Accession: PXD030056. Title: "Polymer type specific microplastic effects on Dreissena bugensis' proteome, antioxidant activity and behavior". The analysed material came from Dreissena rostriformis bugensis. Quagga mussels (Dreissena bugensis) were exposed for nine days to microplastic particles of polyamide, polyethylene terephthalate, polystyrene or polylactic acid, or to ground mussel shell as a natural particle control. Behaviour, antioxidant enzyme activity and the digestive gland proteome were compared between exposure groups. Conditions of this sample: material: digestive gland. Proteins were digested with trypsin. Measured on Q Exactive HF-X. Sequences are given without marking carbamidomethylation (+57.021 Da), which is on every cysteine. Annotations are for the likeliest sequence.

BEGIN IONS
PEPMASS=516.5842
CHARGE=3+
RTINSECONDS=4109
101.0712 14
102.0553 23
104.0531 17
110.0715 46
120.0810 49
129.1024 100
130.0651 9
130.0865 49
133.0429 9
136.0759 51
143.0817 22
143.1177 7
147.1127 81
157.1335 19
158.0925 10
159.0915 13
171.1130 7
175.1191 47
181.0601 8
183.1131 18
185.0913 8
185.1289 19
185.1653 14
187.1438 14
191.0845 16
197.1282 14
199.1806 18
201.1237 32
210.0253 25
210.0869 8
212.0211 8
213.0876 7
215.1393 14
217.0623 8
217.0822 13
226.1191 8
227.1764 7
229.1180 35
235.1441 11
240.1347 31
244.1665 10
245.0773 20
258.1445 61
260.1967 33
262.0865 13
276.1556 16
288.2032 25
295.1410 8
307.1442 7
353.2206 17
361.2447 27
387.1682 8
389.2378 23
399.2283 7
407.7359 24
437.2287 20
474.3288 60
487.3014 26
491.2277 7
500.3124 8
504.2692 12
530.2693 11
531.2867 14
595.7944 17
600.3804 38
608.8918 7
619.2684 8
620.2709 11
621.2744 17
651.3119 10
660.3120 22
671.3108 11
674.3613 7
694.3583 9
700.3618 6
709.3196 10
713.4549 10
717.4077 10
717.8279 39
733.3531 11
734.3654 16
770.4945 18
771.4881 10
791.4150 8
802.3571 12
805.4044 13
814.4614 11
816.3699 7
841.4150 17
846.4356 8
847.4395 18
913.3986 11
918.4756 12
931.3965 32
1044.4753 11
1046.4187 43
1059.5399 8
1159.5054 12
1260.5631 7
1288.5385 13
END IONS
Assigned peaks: y1 147.1127, y2 276.1556, y3 389.2378, y4 504.2692, y9 1059.5399, y9^2 530.2693, y10^2 595.7944, y11^2 660.3120, y12^2 717.8279, b2 229.1180, b7 816.3699, b9 1044.4753, b10 1159.5054, y1-H2O 129.1024, y1-NH3 130.0865, y2-H2O 258.1445, y11-H2O^2 651.3119, y12-NH3^2 709.3196, a2 201.1237, immonium E 102.0553, immonium M 104.0531
First choice: IDEMGNRIDDLEK (confidence 99%)
PTMs: none
Calculated monoisotopic mass: 1546.7297 Da
Cleavages seen: 9 of 12
Observed mass: 1546.731 Da
Order not fixed by the main ion series: G5-R7, I8-D9